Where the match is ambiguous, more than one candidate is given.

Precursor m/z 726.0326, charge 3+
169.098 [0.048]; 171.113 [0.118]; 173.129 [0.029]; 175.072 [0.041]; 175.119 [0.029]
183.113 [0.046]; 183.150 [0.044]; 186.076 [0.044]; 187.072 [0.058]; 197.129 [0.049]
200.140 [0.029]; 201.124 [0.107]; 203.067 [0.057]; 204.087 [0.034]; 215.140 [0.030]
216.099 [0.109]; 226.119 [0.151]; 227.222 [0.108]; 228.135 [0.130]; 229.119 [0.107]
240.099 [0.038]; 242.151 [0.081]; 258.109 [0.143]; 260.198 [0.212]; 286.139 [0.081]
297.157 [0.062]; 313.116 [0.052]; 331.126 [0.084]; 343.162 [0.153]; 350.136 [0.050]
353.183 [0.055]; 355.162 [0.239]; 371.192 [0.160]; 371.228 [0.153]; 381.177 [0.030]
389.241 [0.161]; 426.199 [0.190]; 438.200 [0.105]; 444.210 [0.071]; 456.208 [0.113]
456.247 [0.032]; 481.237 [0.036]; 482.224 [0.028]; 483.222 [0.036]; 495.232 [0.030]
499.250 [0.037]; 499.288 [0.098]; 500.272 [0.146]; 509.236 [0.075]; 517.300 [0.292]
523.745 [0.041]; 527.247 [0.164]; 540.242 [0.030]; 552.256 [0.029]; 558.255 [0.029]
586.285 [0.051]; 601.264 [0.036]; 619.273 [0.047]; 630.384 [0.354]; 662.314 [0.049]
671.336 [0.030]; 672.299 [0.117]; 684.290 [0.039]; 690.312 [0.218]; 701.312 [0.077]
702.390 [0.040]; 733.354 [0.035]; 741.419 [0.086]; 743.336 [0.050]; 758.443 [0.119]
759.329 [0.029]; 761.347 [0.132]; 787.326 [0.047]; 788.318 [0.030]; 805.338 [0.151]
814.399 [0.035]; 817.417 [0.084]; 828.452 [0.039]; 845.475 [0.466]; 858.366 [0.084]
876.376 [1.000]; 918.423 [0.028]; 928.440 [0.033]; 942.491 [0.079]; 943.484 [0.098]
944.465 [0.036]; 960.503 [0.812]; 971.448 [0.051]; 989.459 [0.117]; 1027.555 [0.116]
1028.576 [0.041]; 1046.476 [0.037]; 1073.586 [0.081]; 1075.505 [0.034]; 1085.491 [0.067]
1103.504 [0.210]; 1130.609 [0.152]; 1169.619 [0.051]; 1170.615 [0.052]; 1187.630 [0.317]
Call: APQETYADIGGLDSQIQEIK
Chance of being right: 0.98
Formula: C94H150N24O35
Calculated monoisotopic mass: 2175.0695 Da
Explained intensity: 83%
Bonds covered: 17 of 19
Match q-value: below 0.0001
Order not shown by the fragments: A1-P2, I19-K20
Explained peaks: 260.198 y2; 389.241 y3; 517.300 y4; 630.384 y5; 758.443 y6; 845.475 y7; 960.503 y8; 1073.586 y9; 1130.609 y10; 1187.630 y11; 169.098 b2; 297.157 b3; 426.199 b4; 527.247 b5; 690.312 b6; 761.347 b7; 876.376 b8; 989.459 b9; 1046.476 b10; 1103.504 b11; 371.228 y3-H2O; 499.288 y4-H2O; 500.272 y4-NH3; 741.419 y6-NH3; 828.452 y7-NH3; 942.491 y8-H2O; 943.484 y8-NH3; 1169.619 y11-H2O; 509.236 b5-H2O; 672.299 b6-H2O; 743.336 b7-H2O; 858.366 b8-H2O; 971.448 b9-H2O; 1085.491 b11-H2O; 499.250 a5; 662.314 a6; 733.354 a7; 1075.505 a11; 171.113 int(IG); 175.072 int(DS-CO); 187.072 int(AD); 201.124 int(DI-CO); 203.067 int(DS); 216.099 int(SQ); 226.119 int(PQ); 228.135 int(IGG); 229.119 int(DI); 240.099 int(QE-H2O); 242.151 int(QI); 258.109 int(QE); 286.139 int(DIG); 313.116 int(DSQ-H2O); 331.126 int(DSQ); 343.162 int(DIGG); 350.136 int(YAD); 353.183 int(IQE-H2O); 355.162 int(PQE); 371.192 int(IQE); 444.210 int(LDSQ); 456.208 int(PQET); 619.273 int(PQETY); 1170.615 y11-H2O 13C

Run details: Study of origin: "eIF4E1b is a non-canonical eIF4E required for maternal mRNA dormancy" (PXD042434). Sample organism: Danio rerio. Cleavage enzyme: trypsin. Fragmentation was carried out by HCD.